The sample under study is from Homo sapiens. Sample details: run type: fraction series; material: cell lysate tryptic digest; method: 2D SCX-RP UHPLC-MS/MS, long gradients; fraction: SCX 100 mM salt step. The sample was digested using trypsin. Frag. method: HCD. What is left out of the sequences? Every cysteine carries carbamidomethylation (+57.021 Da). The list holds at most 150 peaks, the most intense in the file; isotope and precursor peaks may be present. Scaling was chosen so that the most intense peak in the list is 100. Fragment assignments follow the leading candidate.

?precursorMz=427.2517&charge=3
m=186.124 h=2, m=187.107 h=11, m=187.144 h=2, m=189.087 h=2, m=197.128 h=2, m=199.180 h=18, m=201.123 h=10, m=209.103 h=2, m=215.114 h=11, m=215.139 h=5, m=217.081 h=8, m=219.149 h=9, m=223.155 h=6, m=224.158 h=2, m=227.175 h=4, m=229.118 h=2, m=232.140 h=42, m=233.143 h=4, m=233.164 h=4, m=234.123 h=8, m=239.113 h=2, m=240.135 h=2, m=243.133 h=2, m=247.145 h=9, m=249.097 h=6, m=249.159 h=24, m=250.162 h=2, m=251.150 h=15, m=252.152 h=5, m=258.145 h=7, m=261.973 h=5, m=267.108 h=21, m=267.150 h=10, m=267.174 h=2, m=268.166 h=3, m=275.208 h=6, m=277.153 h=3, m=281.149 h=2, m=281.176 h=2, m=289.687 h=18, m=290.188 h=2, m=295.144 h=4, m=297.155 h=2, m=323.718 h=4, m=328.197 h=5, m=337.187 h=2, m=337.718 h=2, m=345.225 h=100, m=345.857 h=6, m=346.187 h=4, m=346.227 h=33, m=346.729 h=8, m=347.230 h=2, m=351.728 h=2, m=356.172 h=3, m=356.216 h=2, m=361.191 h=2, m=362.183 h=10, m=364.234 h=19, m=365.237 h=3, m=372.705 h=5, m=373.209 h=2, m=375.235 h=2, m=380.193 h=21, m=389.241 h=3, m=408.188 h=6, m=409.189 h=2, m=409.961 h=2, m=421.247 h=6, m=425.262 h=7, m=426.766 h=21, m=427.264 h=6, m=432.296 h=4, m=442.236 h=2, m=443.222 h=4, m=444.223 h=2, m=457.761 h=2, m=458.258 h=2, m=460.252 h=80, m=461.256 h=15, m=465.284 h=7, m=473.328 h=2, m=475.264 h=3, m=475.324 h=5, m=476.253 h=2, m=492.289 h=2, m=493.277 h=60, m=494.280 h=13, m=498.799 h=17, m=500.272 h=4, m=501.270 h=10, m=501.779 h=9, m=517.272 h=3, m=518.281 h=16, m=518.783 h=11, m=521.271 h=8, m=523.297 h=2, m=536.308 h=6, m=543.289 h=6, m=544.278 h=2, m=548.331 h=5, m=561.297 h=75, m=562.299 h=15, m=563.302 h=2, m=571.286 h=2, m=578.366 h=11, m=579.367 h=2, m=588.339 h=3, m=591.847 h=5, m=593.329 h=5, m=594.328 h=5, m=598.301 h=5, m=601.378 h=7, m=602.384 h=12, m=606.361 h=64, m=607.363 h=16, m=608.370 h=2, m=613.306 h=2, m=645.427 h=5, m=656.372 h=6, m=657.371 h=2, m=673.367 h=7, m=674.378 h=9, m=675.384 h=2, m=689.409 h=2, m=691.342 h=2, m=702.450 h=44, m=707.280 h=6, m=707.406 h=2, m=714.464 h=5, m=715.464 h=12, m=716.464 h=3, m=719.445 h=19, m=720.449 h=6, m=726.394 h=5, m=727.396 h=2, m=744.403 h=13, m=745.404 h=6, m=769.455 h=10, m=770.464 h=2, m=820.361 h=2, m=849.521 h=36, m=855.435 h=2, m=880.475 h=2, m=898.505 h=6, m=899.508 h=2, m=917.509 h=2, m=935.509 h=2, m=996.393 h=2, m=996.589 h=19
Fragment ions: y2 at 232.140 | y3 at 345.225 | y4 at 460.252 | y5 at 561.297 | y6 at 674.378 | b2 at 227.175 | b3 at 364.234 | b4 at 493.277 | b4 2+ at 247.145 | b5 at 606.361 | b6 at 719.445 | y2-NH3 at 215.114 | y3-NH3 at 328.197 | y4-H2O at 442.236 | y4-NH3 at 443.222 | y5-H2O at 543.289 | y5-NH3 at 544.278 | y6-H2O at 656.372 | y7-H2O at 769.455 | y8-H2O at 898.505 | y9-H2O 2+ at 518.281 | b4-H2O at 475.264 | b4-NH3 at 476.253 | b8-H2O at 917.509 | a2 at 199.180 | a4 at 465.284 | a5 at 578.366 | prec-H2O 3+ at 421.247 | int. LT-CO at 187.144 | int. TD-CO at 189.087 | int. LT-H2O at 197.128 | int. DI-CO at 201.123 | int. LT at 215.139 | int. TD at 217.081 | int. IH-CO at 223.155 | int. DI at 229.118 | int. HQ[Deamidated]-CO at 239.113 | int. Q[Deamidated]L at 243.133 | int. IH at 251.150 | int. HQ[Deamidated] at 267.108 | int. Q[Deamidated]LL at 356.216 | int. IHQ[Deamidated] at 380.193 | int. IH-CO isotope at 224.158 | y2 isotope at 233.143 | int. IH isotope at 252.152 | y3 isotope at 346.227 | y3 2nd isotope at 347.230 | b3 isotope at 365.237 | y4-NH3 isotope at 444.223 | y4 isotope at 461.256 | b4 isotope at 494.280 | y9-H2O 2+ isotope at 518.783 | y5 isotope at 562.299 | y5 2nd isotope at 563.302 | a5 isotope at 579.367 | b5 isotope at 607.363 | b5 2nd isotope at 608.370 | y6-H2O isotope at 657.371 | y6 isotope at 675.384 | b6 isotope at 720.449 | y7-H2O isotope at 770.464 | y8-H2O isotope at 899.508
Possible identities:
1. LIHQ[Deamidated]LLTDIGR (very high, 99%)
Mods: deamidation on Q4 | Monoisotopic mass: 1278.7296 Da | Precursor error: +2.9 ppm | Observed mass: 1278.733 Da | Residues the ladder does not order: G10-R11
Likely interfering peptide: VSVFFGGLSIKK, 3+, precursor 427.92. Ions: b2 at 187.107 | y2 at 275.208 | y4 at 475.324 | y6 at 645.427 | y7 at 702.450 | y8 at 849.521 | y9 at 996.589